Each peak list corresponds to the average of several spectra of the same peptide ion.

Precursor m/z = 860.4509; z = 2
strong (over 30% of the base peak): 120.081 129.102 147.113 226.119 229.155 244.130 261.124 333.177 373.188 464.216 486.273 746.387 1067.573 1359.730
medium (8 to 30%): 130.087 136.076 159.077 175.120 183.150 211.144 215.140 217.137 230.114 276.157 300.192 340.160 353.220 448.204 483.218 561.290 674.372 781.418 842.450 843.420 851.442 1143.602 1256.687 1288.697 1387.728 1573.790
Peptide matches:
#1 SATTAEELRALLMGEK (0.99)
Theoretical neutral mass: 1718.8873 Da | Protein match: Multiphosphoryl transfer protein (fruB, P69811) | Organism: Escherichia coli | Order not shown by the fragments: S1-A2, E6-L11
Matched peaks:
129.102 → y1-H2O
130.087 → y1-NH3
147.113 → y1
159.077 → b2
276.157 → y2
333.177 → y3
464.216 → y4
781.418 → y14++
851.442 → precursor-H2O++
1143.602 → b11
1256.687 → b12
1288.697 → y11
1359.730 → y12
1387.728 → b13
1573.790 → b15

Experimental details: Sample from Escherichia coli. Fragmentation used: HCD.